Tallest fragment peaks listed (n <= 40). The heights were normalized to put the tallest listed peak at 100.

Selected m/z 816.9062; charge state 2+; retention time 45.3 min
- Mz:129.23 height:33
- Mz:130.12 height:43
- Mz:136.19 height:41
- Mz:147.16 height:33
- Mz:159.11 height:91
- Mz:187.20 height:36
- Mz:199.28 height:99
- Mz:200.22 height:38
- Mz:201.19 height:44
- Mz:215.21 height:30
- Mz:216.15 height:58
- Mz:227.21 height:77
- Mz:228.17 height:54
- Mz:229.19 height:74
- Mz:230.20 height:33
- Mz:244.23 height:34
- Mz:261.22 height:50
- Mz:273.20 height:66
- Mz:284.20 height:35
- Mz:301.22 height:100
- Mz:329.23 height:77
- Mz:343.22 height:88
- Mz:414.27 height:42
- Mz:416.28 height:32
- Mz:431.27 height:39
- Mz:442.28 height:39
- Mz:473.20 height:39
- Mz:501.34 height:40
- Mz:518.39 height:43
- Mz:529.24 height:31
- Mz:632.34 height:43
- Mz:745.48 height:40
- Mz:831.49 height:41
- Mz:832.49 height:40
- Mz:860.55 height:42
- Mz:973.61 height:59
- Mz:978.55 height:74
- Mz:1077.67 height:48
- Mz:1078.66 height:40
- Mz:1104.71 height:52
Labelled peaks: 147.16 is y1, 261.22 is y2, 431.27 is y4, 518.39 is y5, 632.34 is y6, 745.48 is y7, 860.55 is y8, 973.61 is y9, 1104.71 is y10, 229.19 is b2, 343.22 is b3, 529.24 is b4, 201.19 is a2, 501.34 is a4 or y5-NH3, 159.11 is W immonium
Putative IDs:
1. IDNWMLDLNSGLNK (99%)
Mods: none | Monoisotopic mass: 1631.7977 Da | Error: +0.1 ppm | Share of listed intensity explained: 38% | Cleavages seen: 11 of 13 | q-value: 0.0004 | Source protein: Hexamerin 70a (Hex70a, A0A8U0WQF3) | Observed mass: 1631.798 Da

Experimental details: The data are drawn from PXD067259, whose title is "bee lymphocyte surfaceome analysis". The sample under study is from Apis mellifera. Digestion enzyme: trypsin. Spectra from Orbitrap Exploris 240, fragmentation method HCD. Fragment tolerance: 0.5 m/z.